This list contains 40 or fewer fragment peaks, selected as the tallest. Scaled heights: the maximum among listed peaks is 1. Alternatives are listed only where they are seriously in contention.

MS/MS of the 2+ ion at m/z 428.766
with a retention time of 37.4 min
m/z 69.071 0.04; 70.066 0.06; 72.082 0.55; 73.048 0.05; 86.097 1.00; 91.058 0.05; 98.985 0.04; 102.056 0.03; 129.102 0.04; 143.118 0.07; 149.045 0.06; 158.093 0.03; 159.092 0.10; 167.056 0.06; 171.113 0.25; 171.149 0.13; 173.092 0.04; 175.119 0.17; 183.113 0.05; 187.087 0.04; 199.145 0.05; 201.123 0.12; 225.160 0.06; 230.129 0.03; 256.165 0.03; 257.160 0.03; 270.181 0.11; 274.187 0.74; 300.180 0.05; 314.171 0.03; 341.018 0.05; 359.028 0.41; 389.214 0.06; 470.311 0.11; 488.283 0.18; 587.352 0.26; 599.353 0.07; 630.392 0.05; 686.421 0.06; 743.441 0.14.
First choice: IGVVVDVR [very strong]
PTMs: none
Calculated monoisotopic mass: 855.5178 Da
Intensity explained: 71%
Bonds covered: 7 of 7
From protein: Nucleotide-binding protein FRAAL4592 (FRAAL4592, Q0RH01)
Position in protein: 59-66
Organism: Frankia alni
Fragment matches: 72.08 is V immonium; 86.10 is L/I immonium; 143.12 is a2; 158.09 is y1-NH3; 171.11 is b2; 171.15 is int(VV-CO); 175.12 is y1; 199.15 is int(VV); 256.17 is int(GVV); 257.16 is y2-NH3; 270.18 is b3; 274.19 is y2; 314.17 is int(VVD); 389.21 is y3; 488.28 is y4; 587.35 is y5; 686.42 is y6; 743.44 is y7

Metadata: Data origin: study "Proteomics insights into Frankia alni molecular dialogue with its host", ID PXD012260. The material is from Frankia alni ACN14a. Conditions of this sample: strain: ACN14a. Digested with trypsin. Measured on Q Exactive.